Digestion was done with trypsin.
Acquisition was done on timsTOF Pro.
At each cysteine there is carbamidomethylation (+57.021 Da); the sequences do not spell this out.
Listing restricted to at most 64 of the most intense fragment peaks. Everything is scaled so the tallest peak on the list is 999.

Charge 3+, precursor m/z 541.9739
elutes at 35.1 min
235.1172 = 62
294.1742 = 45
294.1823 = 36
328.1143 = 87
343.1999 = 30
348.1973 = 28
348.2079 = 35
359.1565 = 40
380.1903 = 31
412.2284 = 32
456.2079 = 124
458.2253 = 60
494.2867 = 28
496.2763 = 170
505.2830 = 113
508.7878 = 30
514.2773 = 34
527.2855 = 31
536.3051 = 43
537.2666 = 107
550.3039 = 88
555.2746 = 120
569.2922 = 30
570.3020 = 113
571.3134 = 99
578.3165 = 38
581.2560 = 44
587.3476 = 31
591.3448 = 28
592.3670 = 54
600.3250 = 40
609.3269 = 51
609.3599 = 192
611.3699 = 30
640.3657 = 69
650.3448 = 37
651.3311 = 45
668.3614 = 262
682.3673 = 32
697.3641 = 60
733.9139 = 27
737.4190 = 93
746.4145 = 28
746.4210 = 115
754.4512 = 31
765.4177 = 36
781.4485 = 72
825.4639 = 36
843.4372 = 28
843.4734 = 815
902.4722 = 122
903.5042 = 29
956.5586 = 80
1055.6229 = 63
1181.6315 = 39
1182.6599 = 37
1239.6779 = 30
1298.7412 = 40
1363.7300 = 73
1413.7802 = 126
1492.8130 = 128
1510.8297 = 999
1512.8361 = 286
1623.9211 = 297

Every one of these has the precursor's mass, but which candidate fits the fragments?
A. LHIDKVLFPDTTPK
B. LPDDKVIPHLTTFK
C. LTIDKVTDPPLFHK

B. The matched b and y ions number 2 for A, 14 for B and 3 for C.

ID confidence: near certain
Assigned peaks: PH internal 235.1172; y2+ 294.1823; PDD internal 328.1143; DKV internal 343.1999; DDK internal 359.1565; PDDK internal 456.2079; DDKV internal 458.2253; y4+ 496.2763; parent-NH3+++ 536.3051; PDDKV internal 555.2746; b5+ 569.2922; y5-H2O+ 591.3448; y10++ 592.3670; y5+ 609.3599; a6+ 640.3657; b6-H2O+ 650.3448; b6-NH3+ 651.3311; b6+ 668.3614; PHLTTF internal 697.3641; y6+ 746.4210; b7+ 781.4485; y7-H2O+ 825.4639; y7+ 843.4734; y8+ 956.5586; y9+ 1055.6229; y11+ 1298.7412; y12+ 1413.7802; y13-H2O+ 1492.8130; y13+ 1510.8297; parent+ 1623.9211